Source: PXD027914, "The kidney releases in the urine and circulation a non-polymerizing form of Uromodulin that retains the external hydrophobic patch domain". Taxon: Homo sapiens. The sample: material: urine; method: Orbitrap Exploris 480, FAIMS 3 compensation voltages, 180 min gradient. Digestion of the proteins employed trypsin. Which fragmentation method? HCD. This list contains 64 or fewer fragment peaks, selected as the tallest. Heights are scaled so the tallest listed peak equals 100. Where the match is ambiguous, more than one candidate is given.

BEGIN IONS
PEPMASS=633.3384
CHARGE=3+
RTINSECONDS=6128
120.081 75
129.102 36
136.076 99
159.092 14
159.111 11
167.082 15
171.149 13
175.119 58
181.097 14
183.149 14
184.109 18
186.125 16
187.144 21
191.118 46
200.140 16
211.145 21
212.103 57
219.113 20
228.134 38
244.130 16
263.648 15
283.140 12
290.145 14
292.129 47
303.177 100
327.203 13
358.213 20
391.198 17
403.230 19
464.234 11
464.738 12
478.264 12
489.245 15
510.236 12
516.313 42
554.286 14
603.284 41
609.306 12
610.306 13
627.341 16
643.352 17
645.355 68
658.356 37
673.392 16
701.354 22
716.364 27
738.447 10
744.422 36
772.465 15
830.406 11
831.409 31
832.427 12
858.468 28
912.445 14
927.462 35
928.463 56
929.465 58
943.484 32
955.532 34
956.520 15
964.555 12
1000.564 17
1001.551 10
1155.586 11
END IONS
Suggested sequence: DGKPLFLGDPNVELLDR (confidence 99%)
Mods: none | Formula: C85H136N22O27 | Calculated mass: 1896.9945 Da | Error: -0.6 ppm | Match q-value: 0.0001 | Precursor neutral mass: 1896.993 Da | Order taken from the database: D1-F6, L7-D9
Peak annotations:
ion	m/z
imm(F)	120.08
y5	645.36
y1	175.12
y4	516.31
b6	658.36
y6	744.42
b9	943.48
y7	858.47
internal-PLF	358.21
y3	403.23
y2	290.15
b3-H2O	283.14
y8²⁺	478.26